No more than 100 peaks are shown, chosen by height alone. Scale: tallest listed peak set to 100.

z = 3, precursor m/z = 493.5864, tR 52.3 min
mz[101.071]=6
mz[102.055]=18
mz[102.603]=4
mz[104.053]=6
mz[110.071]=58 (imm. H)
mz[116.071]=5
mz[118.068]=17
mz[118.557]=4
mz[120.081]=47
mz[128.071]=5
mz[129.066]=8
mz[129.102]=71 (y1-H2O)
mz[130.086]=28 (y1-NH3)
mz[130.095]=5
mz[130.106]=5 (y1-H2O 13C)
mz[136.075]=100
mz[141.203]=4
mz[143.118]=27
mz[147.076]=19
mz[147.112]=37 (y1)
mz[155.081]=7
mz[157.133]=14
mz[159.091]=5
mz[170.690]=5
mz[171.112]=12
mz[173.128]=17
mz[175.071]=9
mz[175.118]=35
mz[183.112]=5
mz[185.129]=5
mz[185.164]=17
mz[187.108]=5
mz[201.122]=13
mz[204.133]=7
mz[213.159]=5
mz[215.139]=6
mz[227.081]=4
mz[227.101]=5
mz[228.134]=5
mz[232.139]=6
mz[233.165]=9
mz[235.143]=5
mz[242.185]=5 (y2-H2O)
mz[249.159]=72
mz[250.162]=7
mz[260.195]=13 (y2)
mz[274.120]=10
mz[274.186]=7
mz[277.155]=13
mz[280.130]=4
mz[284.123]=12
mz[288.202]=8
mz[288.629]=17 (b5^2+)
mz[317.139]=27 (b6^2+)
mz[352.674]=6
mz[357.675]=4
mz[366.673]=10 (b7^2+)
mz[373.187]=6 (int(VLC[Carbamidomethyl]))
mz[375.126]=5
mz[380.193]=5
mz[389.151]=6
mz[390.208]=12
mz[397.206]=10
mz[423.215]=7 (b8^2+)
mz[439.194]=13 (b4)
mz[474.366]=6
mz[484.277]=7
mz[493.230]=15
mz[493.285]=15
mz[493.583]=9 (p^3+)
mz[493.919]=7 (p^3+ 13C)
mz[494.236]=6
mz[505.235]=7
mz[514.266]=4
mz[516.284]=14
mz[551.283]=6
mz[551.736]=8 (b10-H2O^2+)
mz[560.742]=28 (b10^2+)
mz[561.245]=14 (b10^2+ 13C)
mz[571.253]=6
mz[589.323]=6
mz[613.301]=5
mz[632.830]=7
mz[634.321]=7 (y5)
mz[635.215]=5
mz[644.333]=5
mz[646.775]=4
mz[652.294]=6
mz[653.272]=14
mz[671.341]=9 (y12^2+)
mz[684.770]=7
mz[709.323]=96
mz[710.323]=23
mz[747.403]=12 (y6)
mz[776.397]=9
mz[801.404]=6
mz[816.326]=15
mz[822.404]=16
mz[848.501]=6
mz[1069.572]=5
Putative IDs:
- HSVDHGVLC[Carbamidomethyl]DVIK - very high
PTMs: carbamidomethylation on C9
Calculated monoisotopic mass: 1477.7347 Da
Precursor error: +1.8 ppm
Matched intensity: 28%
Bonds covered: 9 of 12
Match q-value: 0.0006
Protein match: phenylalanine--tRNA ligase (AXG93_4225s1420, A0A176WRT3)
Taxon: Marchantia polymorpha
Observed mass: 1477.737 Da
Order not fixed by the main ion series: S2-D4, C9-D10

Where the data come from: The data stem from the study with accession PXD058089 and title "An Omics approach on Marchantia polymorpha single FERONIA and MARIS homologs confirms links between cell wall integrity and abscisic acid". The sample was prepared from Marchantia polymorpha. The protease here was trypsin. The instrument in this experiment was Q Exactive Plus; ions were fragmented by HCD.